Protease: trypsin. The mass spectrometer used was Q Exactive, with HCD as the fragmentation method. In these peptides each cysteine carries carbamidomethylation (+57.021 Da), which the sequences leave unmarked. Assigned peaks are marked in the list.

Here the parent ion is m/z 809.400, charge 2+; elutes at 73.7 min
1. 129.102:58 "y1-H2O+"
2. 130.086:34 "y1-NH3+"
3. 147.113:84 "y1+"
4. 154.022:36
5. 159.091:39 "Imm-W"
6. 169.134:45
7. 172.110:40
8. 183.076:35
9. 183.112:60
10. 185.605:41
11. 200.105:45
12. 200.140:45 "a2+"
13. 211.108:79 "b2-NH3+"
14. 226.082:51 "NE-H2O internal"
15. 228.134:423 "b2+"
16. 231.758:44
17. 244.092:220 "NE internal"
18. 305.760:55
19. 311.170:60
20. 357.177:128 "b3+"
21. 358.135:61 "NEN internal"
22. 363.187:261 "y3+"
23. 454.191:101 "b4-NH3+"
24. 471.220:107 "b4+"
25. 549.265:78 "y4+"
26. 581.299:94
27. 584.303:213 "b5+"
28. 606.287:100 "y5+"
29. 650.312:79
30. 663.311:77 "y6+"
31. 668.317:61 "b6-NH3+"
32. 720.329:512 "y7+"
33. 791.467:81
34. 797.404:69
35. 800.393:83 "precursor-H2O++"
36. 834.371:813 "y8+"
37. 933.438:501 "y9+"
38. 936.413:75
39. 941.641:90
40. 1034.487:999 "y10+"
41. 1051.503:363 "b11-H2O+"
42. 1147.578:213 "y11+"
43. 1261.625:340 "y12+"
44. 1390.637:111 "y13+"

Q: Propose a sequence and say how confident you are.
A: LNENLTVNGGGWSEK, near certain

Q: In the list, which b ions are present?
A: b2, b3, b4 and b5.